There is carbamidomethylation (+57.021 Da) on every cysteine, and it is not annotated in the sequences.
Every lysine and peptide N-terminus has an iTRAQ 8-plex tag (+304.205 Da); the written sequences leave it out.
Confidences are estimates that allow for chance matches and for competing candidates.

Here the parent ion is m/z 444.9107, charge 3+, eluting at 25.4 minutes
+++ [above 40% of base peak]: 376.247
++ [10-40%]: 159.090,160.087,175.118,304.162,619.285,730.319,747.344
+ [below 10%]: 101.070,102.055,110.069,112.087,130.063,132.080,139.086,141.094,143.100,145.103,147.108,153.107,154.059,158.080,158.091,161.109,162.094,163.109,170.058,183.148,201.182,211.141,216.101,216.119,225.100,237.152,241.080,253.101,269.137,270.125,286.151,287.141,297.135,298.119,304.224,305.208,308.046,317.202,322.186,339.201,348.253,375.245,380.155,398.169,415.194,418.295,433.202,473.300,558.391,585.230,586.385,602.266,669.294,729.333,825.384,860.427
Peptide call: APIQWEER - 0.99
Modifications: only the fixed ones
Chemical formula: C53[13C]7H93N16[15N]O17
Precursor error: -2.8 ppm
Explained intensity: 59%
Protein match: Isocitrate dehydrogenase [NAD] subunit alpha, mitochondrial (Idh3a, Q9D6R2)
Residues: 59-66
Observed mass: 1331.710 Da
Order not shown by the fragments: none
Peak annotations: Imm-Q 101.070; Imm-E 102.055; Imm-R-NH3 112.087; y1-NH3 158.091; Imm-W 159.090; y1 175.118; y2-H2O 286.151; y2 304.162; internal PIQ 339.201; a1 348.253; b1 376.247; y3-H2O 415.194; y3 433.202; b2 473.300; a3 558.391; b3 586.385; y4-NH3 602.266; y4 619.285; y5-H2O 729.333; y5-NH3 730.319; y5 747.344; y6 860.427

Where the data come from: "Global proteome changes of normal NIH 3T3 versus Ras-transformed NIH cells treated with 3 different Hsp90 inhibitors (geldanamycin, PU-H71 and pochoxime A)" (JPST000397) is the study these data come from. Sample organism: Mus musculus. Conditions of this sample: material: cultured fibroblast cells; time: 24 h treatment; medium: DMEM with 10% fetal bovine serum; mixed in run: normal NIH-3T3 and Ras-transformed NIH-3T3 cells treated with vehicle (DMSO), geldanamycin, PU-H71 or pochoxime A. Protease used: trypsin. MS used: TripleTOF 5600.